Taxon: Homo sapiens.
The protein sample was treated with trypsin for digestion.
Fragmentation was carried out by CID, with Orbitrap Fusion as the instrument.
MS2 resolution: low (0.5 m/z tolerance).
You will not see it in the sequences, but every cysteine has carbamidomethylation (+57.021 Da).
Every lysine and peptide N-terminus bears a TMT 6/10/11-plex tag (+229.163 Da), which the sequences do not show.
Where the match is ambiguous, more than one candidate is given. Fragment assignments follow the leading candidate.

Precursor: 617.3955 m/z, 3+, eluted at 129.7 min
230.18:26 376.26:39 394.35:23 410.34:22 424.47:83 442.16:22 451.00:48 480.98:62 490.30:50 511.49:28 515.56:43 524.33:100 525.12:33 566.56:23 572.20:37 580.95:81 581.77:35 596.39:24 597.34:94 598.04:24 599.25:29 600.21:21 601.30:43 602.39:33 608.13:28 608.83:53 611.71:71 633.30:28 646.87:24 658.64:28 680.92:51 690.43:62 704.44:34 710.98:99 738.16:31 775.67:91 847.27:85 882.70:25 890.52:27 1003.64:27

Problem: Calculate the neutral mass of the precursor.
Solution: 1849.165 Da, found by subtracting 1.00728 from the m/z and multiplying the difference by 3.

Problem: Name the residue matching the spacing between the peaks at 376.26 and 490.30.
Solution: Gap: 114.04 | Match: asparagine (N) | Residue mass: 114.04

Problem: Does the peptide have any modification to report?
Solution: Negative.

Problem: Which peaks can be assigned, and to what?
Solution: y1 +K (376.26); y2 +N (490.30); y4 +AE (690.43); y6 +SL (890.52); y7 +L (1003.64); b3^2 +KFL (424.47); b4^2 +L (480.98); b5^2 +S (524.33); b6^2 +L (580.95); b8^2 +AE (680.92); b9^2 +N (738.16); precursor-H2O^3 (611.71)

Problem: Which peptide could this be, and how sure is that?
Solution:
1) KFLLSLAENK 99%

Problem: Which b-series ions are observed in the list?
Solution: b3, b4, b5, b6, b8 and b9.

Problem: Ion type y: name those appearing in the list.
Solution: y1, y2, y4, y6 and y7.

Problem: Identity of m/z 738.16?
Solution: m/z 738.16 is due to b9^2, that is, the first 9 residues (KFLLSLAEN), charge 2+.

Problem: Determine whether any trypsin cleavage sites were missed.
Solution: Missed cleavages: 1; C-terminal to K1.